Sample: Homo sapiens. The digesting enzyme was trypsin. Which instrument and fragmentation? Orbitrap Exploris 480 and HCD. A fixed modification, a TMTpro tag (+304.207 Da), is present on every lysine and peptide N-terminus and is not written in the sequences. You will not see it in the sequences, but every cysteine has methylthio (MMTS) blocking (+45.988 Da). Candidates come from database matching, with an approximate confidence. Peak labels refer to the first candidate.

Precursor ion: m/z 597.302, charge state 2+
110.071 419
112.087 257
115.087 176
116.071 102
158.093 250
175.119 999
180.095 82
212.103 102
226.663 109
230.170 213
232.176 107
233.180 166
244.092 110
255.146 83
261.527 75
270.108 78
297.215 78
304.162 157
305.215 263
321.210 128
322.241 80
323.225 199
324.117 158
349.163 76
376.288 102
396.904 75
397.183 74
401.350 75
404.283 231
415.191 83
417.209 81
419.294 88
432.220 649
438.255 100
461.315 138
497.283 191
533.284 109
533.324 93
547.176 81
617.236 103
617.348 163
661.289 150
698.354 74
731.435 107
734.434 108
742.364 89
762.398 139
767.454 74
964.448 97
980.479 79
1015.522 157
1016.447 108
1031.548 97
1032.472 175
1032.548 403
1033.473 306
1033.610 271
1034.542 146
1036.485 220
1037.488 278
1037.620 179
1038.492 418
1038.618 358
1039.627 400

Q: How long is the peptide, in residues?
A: Number of residues: 7.

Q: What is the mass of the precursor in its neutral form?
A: A neutral mass of 1192.589 Da follows from (m/z − 1.00728) × 2.

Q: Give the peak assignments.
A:
175.119 → y1 +R
304.162 → y2 +E
432.220 → y3 +Q
661.289 → y5 +ND
404.283 → b1 +V
533.324 → b2 +E
762.398 → b4 +ND
158.093 → y1-NH3
415.191 → y3-NH3
376.288 → a1
112.087 → Imm-R-NH3
305.215 → cleaved tag

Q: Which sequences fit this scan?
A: VENDQER (confidence 0.98)

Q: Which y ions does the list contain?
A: y1, y2, y3 and y5.

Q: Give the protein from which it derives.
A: Protein transport protein Sec24C (SEC24C, P53992), residues 728 to 734.